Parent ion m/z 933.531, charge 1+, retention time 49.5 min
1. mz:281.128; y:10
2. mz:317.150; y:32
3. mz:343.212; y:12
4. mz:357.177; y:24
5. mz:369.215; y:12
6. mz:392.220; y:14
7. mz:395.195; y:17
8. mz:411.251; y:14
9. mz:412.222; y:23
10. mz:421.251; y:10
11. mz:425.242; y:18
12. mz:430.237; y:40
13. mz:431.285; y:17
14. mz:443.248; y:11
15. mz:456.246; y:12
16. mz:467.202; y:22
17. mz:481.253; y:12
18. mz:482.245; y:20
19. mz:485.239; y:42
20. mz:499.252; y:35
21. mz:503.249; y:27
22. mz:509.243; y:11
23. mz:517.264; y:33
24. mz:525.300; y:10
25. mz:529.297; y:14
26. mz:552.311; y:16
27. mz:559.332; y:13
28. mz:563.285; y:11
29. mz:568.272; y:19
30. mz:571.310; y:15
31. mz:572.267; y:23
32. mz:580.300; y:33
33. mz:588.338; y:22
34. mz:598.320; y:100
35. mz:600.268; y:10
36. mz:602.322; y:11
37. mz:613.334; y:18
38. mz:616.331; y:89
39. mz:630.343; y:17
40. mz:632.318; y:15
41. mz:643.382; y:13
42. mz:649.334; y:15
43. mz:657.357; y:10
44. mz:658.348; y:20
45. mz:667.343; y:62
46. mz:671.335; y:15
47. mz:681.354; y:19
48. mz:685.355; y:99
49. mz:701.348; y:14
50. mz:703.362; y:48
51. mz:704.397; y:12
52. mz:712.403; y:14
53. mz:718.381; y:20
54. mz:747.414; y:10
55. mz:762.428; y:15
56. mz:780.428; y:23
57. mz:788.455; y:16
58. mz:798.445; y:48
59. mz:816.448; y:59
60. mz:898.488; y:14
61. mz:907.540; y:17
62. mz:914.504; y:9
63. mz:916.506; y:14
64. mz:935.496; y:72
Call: SVSTQLSLV
Assignment confidence: 99%
PTMs: none
Elemental formula: C40H72N10O15
Calculated mass: 932.5179 Da
Matched intensity: 41%
Backbone bonds with an ion: 5 of 8
Source protein: Small integral membrane protein 30 (SMIM30, A4D0T7)
Position in protein: 3-11
Observed mass: 932.524 Da
Residues the ladder does not order: S1-V2, S3-Q5
Annotated peaks: 317.15 -> int STQ | 357.18 -> b(4)-H2O | 431.29 -> y(4) | 485.24 -> b(5)-H2O | 503.25 -> b(5) | 588.34 -> a(6) | 598.32 -> b(6)-H2O | 616.33 -> b(6) | 685.36 -> b(7)-H2O | 703.36 -> b(7) | 747.41 -> y(7) | 788.46 -> a(8) | 798.45 -> b(8)-H2O | 816.45 -> b(8) | 916.51 -> prec-NH3

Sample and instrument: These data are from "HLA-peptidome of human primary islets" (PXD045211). The sample was obtained from Homo sapiens. The study asks how interferon-alpha changes the HLA class I peptide repertoire presented by pancreatic beta cells, relevant to type 1 diabetes. This dataset holds the validation arm: HLA-I-bound peptides eluted from untreated primary human islet preparations from two non-diabetic donors, each injected twice. Sample details: material: pancreatic islets; clinical group: non-diabetic donor; treatment: none (untreated); extract: HLA class I-bound peptides (W6/32 immunoprecipitation). These peptides were analyzed without prior protease digestion. Acquisition instrument: timsTOF SCP.